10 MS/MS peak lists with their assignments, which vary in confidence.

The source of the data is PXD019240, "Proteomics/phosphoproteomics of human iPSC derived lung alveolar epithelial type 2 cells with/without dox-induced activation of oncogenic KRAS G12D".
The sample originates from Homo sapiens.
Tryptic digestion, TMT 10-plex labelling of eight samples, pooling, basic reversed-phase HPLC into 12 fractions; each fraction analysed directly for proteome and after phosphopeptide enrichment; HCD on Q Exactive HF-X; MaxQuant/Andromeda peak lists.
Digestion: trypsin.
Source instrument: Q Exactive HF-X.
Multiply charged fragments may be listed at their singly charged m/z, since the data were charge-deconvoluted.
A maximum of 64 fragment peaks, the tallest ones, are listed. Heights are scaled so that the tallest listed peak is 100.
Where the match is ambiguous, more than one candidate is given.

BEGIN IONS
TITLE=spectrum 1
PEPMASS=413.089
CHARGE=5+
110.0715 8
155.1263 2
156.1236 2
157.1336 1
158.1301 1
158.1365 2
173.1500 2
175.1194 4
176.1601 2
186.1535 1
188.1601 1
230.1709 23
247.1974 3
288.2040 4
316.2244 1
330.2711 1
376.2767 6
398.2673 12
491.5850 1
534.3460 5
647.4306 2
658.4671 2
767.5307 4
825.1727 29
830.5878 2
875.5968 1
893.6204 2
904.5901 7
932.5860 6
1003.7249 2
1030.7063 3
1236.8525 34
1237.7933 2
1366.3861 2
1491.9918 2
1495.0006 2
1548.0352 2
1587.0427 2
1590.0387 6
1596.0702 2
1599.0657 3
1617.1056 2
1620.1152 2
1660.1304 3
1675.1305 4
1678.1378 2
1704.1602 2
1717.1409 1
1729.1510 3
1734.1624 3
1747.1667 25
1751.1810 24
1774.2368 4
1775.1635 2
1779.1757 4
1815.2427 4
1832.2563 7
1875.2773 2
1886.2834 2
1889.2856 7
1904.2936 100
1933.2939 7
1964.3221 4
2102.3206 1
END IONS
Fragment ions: 376.2767 y1 | 1030.7063 y5 | 1003.7249 a3 | 230.1709 intact tag
Peptide call: (tmt)-SK(tmt)K(tmt)PSK(tmt)IK(tmt), 0.45

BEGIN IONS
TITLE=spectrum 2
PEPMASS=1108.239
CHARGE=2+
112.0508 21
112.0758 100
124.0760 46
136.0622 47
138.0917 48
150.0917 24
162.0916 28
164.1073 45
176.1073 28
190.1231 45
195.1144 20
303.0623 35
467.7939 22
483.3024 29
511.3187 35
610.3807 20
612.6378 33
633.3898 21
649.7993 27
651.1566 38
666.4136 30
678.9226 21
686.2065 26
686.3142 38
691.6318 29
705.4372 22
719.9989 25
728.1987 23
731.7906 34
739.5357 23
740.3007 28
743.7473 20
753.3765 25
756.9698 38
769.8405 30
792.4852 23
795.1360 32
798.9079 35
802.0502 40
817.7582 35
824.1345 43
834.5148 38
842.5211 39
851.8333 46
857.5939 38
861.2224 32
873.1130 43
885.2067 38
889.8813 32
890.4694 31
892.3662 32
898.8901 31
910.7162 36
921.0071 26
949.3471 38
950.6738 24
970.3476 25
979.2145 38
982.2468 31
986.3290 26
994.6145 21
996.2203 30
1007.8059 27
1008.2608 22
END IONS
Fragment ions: -
Peptide call: not identified

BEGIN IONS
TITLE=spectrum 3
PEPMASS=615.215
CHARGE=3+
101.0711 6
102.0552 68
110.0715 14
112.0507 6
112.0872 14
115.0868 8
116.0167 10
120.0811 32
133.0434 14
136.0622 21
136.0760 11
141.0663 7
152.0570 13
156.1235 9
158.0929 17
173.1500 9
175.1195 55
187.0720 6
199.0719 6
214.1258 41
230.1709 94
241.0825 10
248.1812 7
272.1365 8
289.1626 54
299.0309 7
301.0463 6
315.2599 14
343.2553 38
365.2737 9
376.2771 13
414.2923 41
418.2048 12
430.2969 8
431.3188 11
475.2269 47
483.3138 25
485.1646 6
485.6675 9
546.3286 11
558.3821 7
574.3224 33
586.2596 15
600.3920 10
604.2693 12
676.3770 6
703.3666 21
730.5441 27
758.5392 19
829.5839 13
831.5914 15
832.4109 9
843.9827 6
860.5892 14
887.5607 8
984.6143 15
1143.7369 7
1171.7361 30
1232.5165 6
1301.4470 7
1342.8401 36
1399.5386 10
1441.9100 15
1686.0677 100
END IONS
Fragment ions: -
Peptide call: not identified

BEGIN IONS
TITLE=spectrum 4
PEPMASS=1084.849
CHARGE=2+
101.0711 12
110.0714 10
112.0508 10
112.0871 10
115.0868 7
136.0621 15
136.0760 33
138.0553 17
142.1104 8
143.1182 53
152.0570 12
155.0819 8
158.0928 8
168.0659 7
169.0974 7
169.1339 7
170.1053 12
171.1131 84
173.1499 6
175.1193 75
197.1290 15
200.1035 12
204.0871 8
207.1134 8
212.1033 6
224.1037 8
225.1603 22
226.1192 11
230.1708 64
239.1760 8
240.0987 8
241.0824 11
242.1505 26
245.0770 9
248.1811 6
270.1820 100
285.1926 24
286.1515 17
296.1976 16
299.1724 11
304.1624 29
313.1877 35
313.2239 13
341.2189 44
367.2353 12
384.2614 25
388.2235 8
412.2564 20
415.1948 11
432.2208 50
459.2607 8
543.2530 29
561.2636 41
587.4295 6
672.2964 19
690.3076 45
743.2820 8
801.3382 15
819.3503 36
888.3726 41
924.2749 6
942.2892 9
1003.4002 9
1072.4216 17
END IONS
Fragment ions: -
Peptide call: not identified

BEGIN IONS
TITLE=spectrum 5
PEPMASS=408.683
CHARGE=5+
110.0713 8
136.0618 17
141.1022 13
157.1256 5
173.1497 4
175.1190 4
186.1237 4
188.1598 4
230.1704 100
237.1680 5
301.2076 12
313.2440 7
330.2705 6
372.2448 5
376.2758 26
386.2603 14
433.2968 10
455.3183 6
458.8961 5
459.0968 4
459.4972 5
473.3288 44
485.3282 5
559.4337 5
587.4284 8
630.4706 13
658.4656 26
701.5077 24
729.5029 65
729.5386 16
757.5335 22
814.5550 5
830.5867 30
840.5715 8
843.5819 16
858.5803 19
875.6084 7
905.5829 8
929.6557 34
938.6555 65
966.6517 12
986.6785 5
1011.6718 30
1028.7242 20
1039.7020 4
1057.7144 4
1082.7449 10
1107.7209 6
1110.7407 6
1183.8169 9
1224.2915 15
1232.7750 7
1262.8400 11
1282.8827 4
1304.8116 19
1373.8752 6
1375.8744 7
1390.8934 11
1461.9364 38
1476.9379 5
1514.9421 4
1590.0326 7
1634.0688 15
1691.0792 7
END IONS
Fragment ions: 376.2758 y1 | 473.3288 y2 | 237.1680 y2++ | 830.5867 y3 | 587.4284 b1 | 455.3183 y2-H2O | 559.4337 a1 | 110.0713 imm. H | 230.1704 intact tag
Peptide call: (tmt)-K(tmt)K(tmt)HQK(tmt)PK(tmt), 0.55

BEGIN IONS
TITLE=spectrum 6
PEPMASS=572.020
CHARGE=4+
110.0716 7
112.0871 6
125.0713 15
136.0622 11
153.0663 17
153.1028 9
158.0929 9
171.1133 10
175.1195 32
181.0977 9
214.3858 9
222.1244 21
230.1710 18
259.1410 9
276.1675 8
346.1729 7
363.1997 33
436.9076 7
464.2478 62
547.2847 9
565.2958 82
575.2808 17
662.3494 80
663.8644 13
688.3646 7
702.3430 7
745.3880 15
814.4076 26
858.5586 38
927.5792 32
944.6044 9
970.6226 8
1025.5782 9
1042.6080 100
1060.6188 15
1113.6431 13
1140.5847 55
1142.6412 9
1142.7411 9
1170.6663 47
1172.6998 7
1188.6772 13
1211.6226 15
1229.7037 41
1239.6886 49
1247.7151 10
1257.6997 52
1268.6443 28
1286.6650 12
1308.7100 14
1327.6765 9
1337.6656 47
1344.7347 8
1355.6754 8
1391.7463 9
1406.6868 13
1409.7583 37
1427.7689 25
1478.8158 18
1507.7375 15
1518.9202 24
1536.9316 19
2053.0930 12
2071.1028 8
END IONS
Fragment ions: 175.1195 y1 | 276.1675 y2 | 363.1997 y3 | 464.2478 y4 | 565.2958 y5 | 662.3494 y6 | 858.5586 b3 | 1140.5847 b5 | 1211.6226 b6 | 1268.6443 b7 | 1355.6754 b8 | 158.0929 y1-NH3 | 259.1410 y2-NH3 | 346.1729 y3-NH3 | 547.2847 y5-H2O | 745.3880 y7-H3PO4 | 927.5792 b4-H3PO4 | 1042.6080 b5-H3PO4 | 1113.6431 b6-H3PO4 | 1170.6663 b7-H3PO4 | 1257.6997 b8-H3PO4 | 1337.6656 b8-H2O | 1344.7347 b9-H3PO4 | 1327.6765 a8 | 112.0871 imm. R-NH3 | 230.1710 intact tag
Peptide call: (tmt)-K(tmt)RDS(ph)DAGSST(ph)PTTSTR, 0.85; alternatively (tmt)-K(tmt)RDSDAGS(ph)ST(ph)PTTSTR, 0.05
The doubt is over which residue is modified.
Residues the ladder does not order: K1-D3, S4-D5, S9-T10

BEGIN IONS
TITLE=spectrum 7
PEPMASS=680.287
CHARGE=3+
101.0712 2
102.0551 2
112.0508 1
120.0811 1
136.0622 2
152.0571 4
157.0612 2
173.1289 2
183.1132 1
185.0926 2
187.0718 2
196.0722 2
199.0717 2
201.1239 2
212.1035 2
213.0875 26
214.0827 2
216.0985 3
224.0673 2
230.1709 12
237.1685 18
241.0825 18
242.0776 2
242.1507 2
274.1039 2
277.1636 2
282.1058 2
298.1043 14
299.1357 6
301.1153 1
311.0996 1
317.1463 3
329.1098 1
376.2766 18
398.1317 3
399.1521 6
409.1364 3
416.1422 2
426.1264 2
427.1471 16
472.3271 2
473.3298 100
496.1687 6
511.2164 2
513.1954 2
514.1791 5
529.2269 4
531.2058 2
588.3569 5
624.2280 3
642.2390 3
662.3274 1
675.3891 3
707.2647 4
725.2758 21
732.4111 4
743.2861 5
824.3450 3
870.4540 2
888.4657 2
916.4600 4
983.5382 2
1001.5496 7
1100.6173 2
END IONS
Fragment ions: 376.2766 y1 | 473.3298 y2 | 237.1685 y2++ | 588.3569 y3 | 675.3891 y4 | 732.4111 y5 | 888.4657 y7-H3PO4 | 1001.5496 y8-H3PO4 | 1100.6173 y9-H3PO4 | 241.0825 b2-H3PO4 | 298.1043 b3-H3PO4 | 427.1471 b4-H3PO4 | 514.1791 b5-H3PO4 | 642.2390 b6-H3PO4 | 743.2861 b7-H3PO4 | 173.1289 int TV-CO | 183.1132 int TV-H2O | 185.0926 int DP-CO | 187.0718 int EG | 201.1239 int TV | 213.0875 int DP | 216.0985 int SQ | 274.1039 int GES | 299.1357 int SQT-H2O | 317.1463 int SQT | 101.0712 imm. Q | 102.0551 imm. E | 230.1709 intact tag
Peptide call: (ac)-S(ph)EGESQTVLS(ph)SGSDPK(tmt), 0.60; alternatively (ac)-S(ph)EGESQTVLSS(ph)GSDPK(tmt), 0.35
The doubt is over which residue is modified.

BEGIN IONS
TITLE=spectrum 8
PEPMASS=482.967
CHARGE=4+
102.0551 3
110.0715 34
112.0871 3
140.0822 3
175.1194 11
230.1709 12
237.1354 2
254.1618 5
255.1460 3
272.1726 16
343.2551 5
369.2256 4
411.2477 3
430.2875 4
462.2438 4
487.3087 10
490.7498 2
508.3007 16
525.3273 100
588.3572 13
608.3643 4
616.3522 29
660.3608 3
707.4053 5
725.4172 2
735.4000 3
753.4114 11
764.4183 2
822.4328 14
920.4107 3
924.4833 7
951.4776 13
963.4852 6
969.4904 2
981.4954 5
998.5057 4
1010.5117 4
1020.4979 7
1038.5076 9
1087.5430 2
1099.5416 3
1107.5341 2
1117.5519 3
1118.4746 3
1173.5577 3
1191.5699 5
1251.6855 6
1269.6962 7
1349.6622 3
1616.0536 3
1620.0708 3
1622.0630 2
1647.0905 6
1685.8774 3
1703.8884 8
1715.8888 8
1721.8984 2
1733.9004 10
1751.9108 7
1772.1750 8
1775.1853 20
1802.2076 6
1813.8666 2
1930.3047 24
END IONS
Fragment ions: 175.1194 y1 | 272.1726 y2 | 525.3273 y4 | 343.2551 b1 | 430.2875 b2 | 487.3087 b3 | 616.3522 b4 | 753.4114 b5 | 969.4904 b7 | 254.1618 y2-H2O | 255.1460 y2-NH3 | 411.2477 y3-NH3 | 508.3007 y4-NH3 | 608.3643 y5-H3PO4 | 735.4000 b5-H2O | 822.4328 b6-H2O | 951.4776 b7-H2O | 1038.5076 b8-H3PO4 | 1118.4746 b8-H2O | 588.3572 a4 | 725.4172 a5 | 102.0551 imm. E | 110.0715 imm. H | 112.0871 imm. R-NH3 | 230.1709 intact tag
Peptide call: (tmt)-LSGEHSES(ph)ST(ph)PRPR, 0.50; alternatively (tmt)-LSGEHS(ph)ESST(ph)PRPR, 0.30; alternatively (tmt)-LSGEHSESS(ph)T(ph)PRPR, 0.10
The doubt is over which residue is modified.

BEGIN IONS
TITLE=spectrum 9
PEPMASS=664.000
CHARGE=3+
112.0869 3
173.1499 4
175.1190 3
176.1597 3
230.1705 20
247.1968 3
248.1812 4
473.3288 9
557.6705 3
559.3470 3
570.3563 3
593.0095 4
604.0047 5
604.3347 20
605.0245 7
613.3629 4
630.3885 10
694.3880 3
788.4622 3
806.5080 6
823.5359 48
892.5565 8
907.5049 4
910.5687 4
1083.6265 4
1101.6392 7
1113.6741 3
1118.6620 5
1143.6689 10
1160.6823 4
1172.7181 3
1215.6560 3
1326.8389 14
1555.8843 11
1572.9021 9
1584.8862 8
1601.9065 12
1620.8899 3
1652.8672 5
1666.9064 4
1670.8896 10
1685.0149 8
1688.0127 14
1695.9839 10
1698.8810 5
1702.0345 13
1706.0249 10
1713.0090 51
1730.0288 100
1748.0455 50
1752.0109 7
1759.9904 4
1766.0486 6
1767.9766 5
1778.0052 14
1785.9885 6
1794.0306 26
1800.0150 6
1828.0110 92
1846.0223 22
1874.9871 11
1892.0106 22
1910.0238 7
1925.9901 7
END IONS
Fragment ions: 473.3288 y2 | 823.5359 y5 | 806.5080 y5-NH3 | 892.5565 y6-H3PO4 | 1215.6560 y8-H3PO4 | 613.3629 b4-CH4SO | 112.0869 imm. R-NH3 | 230.1705 intact tag
Peptide call: (tmt)-SGM(ox)RS(ph)RS(ph)PPRPK(tmt), 0.35; alternatively (tmt)-S(ph)GM(ox)RSRS(ph)PPRPK(tmt), 0.30; alternatively (tmt)-S(ph)GM(ox)RS(ph)RSPPRPK(tmt), 0.25
The doubt is over which residue is modified.

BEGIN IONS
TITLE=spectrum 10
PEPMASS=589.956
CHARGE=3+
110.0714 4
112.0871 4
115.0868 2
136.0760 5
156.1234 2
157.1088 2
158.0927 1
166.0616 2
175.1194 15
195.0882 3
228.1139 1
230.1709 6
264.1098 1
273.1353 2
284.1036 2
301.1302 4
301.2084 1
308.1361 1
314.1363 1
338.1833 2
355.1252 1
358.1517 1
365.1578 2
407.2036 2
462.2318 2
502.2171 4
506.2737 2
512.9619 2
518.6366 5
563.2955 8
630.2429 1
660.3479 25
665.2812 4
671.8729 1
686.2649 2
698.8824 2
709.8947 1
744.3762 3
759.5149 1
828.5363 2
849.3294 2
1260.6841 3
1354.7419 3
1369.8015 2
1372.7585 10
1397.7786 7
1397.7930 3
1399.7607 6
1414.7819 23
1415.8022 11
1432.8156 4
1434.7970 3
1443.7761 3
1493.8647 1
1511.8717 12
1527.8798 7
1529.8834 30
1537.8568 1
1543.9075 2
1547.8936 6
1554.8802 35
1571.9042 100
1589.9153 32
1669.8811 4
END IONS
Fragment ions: 175.1194 y1 | 462.2318 y4 | 301.2084 b1 | 759.5149 b3 | 157.1088 y1-H2O | 158.0927 y1-NH3 | 744.3762 y7-H3PO4 | 828.5363 b4-H3PO4 | 112.0871 imm. R-NH3 | 230.1709 intact tag
Peptide call: (tmt)-ATK(tmt)S(ph)GS(ph)RGTER, 0.80